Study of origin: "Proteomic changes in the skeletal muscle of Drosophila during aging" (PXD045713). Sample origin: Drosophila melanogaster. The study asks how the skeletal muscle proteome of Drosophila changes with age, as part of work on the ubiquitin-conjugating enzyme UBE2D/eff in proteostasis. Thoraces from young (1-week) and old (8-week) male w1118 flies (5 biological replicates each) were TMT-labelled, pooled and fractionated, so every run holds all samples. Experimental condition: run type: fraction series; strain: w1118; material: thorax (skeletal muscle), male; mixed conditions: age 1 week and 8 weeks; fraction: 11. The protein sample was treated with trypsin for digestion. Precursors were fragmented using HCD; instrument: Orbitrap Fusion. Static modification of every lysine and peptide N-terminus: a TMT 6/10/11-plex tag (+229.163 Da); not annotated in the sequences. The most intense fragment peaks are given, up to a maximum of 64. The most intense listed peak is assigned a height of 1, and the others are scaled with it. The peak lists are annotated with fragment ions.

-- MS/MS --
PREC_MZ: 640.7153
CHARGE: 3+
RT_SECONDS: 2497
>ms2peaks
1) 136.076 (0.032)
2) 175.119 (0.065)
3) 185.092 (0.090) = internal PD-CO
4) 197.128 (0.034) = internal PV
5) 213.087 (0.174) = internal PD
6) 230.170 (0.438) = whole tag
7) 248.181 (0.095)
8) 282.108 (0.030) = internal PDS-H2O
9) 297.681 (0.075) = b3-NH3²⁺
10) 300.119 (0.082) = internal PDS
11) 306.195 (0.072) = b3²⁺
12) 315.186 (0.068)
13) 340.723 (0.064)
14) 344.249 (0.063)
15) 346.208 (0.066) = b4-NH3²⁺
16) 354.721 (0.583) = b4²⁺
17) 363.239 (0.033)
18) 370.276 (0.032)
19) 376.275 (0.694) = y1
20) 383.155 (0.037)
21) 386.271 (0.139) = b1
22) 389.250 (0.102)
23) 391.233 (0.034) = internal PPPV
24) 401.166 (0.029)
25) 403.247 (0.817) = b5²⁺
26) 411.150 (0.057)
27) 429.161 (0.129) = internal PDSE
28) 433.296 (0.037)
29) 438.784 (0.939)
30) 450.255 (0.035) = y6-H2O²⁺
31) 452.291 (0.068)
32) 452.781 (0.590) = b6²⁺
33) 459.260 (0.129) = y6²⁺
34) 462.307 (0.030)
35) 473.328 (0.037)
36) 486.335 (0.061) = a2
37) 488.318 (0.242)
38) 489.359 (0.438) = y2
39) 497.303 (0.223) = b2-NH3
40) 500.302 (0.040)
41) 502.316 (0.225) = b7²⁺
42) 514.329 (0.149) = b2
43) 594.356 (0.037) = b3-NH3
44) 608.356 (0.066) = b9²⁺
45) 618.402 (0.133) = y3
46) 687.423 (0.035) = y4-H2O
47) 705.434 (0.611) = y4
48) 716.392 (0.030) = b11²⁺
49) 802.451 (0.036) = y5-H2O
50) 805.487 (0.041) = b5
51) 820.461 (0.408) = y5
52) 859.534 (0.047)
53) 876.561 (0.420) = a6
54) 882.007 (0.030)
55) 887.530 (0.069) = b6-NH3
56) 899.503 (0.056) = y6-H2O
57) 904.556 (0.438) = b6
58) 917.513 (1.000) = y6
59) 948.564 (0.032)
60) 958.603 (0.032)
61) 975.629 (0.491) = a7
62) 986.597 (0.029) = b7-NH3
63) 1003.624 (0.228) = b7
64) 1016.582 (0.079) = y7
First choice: RQPPPVVPDSEIK
Assignment confidence: very strong, 99%
Bond coverage: 12 of 12 | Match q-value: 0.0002 | Source protein: LD05679p (Lipt1, Q8SX78) | Observed mass: 1919.124 Da | Order not shown by the fragments: none